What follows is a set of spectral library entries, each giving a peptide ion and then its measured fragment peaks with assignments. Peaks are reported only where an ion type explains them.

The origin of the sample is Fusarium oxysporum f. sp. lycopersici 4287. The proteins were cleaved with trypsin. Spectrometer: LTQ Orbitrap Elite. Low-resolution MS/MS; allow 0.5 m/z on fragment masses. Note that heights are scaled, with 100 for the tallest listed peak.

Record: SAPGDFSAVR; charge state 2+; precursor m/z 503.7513
131.16	27	a2
141.12	2	b2-H2O
159.02	7	b2
175.10	14	y1
257.24	5	y2-NH3
345.14	9	y3
410.12	5	b5-H2O
424.85	67	y8²⁺
432.30	25	y4
562.32	2	y5-NH3
579.38	47	y5
580.42	9	y5+i
694.41	36	y6
695.40	6	y6+i
751.47	100	y7
752.46	20	y7+i
831.50	2	y8-NH3
848.50	28	y8
849.54	11	y8+i
Conf.: 0.99

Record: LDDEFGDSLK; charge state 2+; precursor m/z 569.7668
120.22	14	immonium F
129.20	37	y1-H2O
147.12	20	y1
201.15	67	a2
229.12	27	b2
344.13	51	b3
347.28	50	y3
455.97	100	y8²⁺
473.40	28	b4
519.36	46	y5
620.48	12	b5
666.50	66	y6
795.46	15	y7
910.41	60	y8
911.47	16	y8+i
1025.58	53	y9
Conf.: 0.99

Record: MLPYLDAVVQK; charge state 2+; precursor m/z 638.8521
129.11	13	y1-H2O
136.11	39	immonium Y
147.08	14	y1
217.16	100	a2
245.17	14	b2
257.16	12	y2-H2O
258.15	25	y2-NH3
275.15	22	y2
374.22	42	y3
375.19	10	y3+i
473.31	13	y4
516.97	33	y9²⁺
544.53	19	y5
545.45	8	y5+i
659.41	56	y6
660.47	19	y6+i
772.59	47	y7
773.51	21	y7+i
935.60	29	y8
936.66	18	y8+i
1032.69	17	y9
Conf.: 0.99

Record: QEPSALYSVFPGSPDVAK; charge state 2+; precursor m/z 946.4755
129.14	17	y1-H2O
218.11	15	y2
230.14	19	a2
240.14	17	b2-H2O
258.04	17	b2
317.26	15	y3
495.24	9	b5-H2O
496.24	19	b5-NH3
529.36	39	y5
530.37	12	y5+i
609.33	9	b6-NH3
673.54	13	y7
752.40	9	y8-H2O
770.49	100	y8
917.50	38	y9
918.47	13	y9+i
937.69	12	prec-H2O²⁺
1016.60	11	y10
1103.64	27	y11
1266.77	19	y12
1267.73	10	y12+i
Conf.: 0.99